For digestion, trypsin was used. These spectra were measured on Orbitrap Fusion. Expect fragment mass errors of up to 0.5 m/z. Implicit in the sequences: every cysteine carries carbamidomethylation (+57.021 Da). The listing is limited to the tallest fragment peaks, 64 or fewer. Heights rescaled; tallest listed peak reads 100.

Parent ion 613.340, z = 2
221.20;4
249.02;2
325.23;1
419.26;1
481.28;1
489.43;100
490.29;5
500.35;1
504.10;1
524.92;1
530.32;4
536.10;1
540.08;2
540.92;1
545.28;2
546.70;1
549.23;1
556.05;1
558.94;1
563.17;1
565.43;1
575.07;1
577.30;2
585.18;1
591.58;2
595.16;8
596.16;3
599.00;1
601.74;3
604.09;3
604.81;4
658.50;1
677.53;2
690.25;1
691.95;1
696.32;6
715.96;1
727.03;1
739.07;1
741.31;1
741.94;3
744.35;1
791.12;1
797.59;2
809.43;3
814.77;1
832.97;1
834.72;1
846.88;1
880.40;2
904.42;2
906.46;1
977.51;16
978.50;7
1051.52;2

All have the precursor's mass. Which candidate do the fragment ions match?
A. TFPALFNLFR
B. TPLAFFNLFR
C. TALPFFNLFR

The peptide is TFPALFNLFR (A). Compare the matched b and y ions: 13 for A, 8 for B and 8 for C.

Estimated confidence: almost certain
Annotation:
| m/z | ion |
|---|---|
| 221.20 | a2 |
| 489.43 | y8++ |
| 530.32 | b5 |
| 696.32 | y5 |
| 809.43 | y6 |
| 880.40 | y7 |
| 904.42 | b8 |
| 977.51 | y8 |
| 978.50 | y8 isotope |
| 1051.52 | b9 |